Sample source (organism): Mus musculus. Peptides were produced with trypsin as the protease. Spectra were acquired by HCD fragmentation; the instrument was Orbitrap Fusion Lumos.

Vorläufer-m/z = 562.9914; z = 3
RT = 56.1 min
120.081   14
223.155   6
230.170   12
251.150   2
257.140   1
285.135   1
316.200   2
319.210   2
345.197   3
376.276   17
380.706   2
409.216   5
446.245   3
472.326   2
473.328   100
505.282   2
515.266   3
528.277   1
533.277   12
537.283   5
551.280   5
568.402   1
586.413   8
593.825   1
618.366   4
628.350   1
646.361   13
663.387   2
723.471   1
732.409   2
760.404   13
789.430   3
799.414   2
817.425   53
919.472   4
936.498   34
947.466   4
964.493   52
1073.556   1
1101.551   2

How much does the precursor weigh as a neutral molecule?
A neutral mass of 1685.952 Da follows from (m/z − 1.00728) × 3.

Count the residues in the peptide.
11 residues.

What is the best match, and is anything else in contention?
(tmt)-DTSLNGFHIPK(tmt) (99%)

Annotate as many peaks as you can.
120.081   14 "F immonium"
223.155   6 "internal HI-CO"
230.170   12 "tag ion"
251.150   2 "internal HI"
257.140   1 "internal FH-CO"
285.135   1 "internal FH"
316.200   2 "unassigned"
319.210   2 "unassigned"
345.197   3 "b1+"
376.276   17 "y1+"
380.706   2 "unassigned"
409.216   5 "unassigned"
446.245   3 "b2+"
472.326   2 "unassigned"
473.328   100 "y2+"
505.282   2 "a3+"
515.266   3 "b3-H2O+"
528.277   1 "unassigned"
533.277   12 "b3+"
537.283   5 "unassigned"
551.280   5 "b8++"
568.402   1 "y3-H2O+"
586.413   8 "y3+"
593.825   1 "unassigned"
618.366   4 "a4+"
628.350   1 "b4-H2O+"
646.361   13 "b4+"
663.387   2 "unassigned"
723.471   1 "y4+"
732.409   2 "a5+"
760.404   13 "b5+"
789.430   3 "a6+"
799.414   2 "b6-H2O+"
817.425   53 "b6+"
919.472   4 "unassigned"
936.498   34 "a7+"
947.466   4 "b7-NH3+"
964.493   52 "b7+"
1073.556   1 "a8+"
1101.551   2 "b8+"

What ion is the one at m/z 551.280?
The annotation at m/z 551.280 is b8++, which stands for the first 8 residues (DTSLNGFH), charge 2+.

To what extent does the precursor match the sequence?
Calc. m/z 562.9908, error +1.0 ppm.